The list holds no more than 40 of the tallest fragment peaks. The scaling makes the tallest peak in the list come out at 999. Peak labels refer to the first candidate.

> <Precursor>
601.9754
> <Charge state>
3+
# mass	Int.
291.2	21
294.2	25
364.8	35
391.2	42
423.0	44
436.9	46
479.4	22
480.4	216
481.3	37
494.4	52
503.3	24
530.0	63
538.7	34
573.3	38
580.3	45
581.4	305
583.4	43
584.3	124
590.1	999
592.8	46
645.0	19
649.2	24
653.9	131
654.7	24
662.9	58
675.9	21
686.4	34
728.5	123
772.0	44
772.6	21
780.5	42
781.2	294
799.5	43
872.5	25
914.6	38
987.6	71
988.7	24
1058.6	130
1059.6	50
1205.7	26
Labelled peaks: 294.2 y2 +LR[Label:13C(6)], 480.4 y4 +GE, 581.4 y5 +T, 728.5 y6 +F, 364.8 y6++, 799.5 y7 +A, 914.6 y8 +D, 675.9 y11++ +HIW, 781.2 y13++ +PI, 503.3 b8++, 662.9 b11++ +AFT, 391.2 y7-H2O++, 772.0 y13-H2O++, 573.3 b5-H2O, 686.4 b6-H2O, 872.5 b7-H2O, 436.9 b7-H2O++, 987.6 b8-H2O, 494.4 b8-H2O++, 1058.6 b9-H2O, 1205.7 b10-H2O, 653.9 b11-H2O++, 481.3 y4 isotope, 988.7 b8-H2O isotope, 1059.6 b9-H2O isotope
Top hit: ENPIHIWDAFTGELR[Label:13C(6)]
Chance of being right: 0.99
Chemical formula: C76[13C]6H120N22O24 | Monoisotopic mass: 1802.9047 Da | Precursor error: -0.2 ppm | Share of listed intensity explained: 55% | Bonds covered: 8 of 14 | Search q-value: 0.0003 | Protein: Telomerase Cajal body protein 1 (WRAP53, Q9BUR4) | Position in protein: 251-265 | Protein's organism: Homo sapiens | Measured neutral mass: 1802.904 Da

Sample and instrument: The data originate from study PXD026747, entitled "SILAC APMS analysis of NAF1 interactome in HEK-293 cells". The sample was sourced from Homo sapiens. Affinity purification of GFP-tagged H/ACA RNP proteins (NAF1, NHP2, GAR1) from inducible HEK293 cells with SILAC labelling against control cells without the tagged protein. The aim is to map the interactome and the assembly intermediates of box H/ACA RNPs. SILAC (light/medium/heavy) GFP-Trap IP, SDS-PAGE, ten gel slices, in-gel trypsin digestion, nanoLC on LTQ Orbitrap Elite, CID in ion trap. Experimental condition: strain: Flp-In T-REx 293; material: cells; time: 3 h induction. Proteolysis: trypsin. What were the spectra measured on? LTQ Orbitrap Elite. Expect fragment mass errors of up to 0.5 m/z.